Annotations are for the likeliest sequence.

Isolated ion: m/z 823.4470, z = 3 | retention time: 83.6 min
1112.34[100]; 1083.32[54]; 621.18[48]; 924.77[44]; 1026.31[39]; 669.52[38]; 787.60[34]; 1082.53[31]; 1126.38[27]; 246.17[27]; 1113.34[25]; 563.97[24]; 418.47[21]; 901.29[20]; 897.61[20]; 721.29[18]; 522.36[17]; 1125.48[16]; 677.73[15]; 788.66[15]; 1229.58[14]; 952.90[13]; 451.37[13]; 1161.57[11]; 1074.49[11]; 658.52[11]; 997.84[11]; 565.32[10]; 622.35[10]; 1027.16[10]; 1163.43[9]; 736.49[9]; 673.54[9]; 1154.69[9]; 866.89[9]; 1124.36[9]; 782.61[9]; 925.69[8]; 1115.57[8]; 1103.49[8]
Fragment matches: y2 +AR 246.17, y5 +FLD 621.18, y9 1115.57, y10 +N 1229.58, y13(2+) +K[+304.2054]EL 952.90, y14(2+) +F 1026.31, b1 +[+304.2054]-I 418.47, b2 +F 565.32, b4(2+) +K[+304.2054]E 563.97, b6(2+) +LN 677.73, b7(2+) +S 721.29, b9(2+) +YE 866.89, b10(2+) +D 924.77, b13(2+) +FLD 1112.34, y6 or y12(2+) 736.49, b3 or b11(2+) 997.84, y5 iso1 622.35
Interpretation: [+304.2054]-IFK[+304.2054]ELNSYEDFLDAR
Confidence: 99%
Other possibilities: none in contention
Modifications: an iTRAQ 8-plex tag on the N-terminus and an iTRAQ 8-plex tag on K3
Monoisotopic mass: 2467.3208 Da
Intensity explained: 50%
Bonds covered: 9 of 14
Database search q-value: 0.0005
From protein: Leucyl-cystinyl aminopeptidase (Lnpep, P97629)

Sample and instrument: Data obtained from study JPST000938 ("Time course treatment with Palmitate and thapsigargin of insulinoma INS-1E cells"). Organism(s): Rattus rattus. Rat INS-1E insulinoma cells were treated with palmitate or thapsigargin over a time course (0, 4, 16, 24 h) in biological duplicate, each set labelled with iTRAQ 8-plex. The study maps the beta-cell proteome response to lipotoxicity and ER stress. Sample conditions: material: INS-1E insulinoma cells; strain: INS-1E. Digested with trypsin. Mass spectrometer: LTQ Orbitrap Velos. Fragmentation method: CID. The fragment scans are low resolution (about ±0.5 m/z).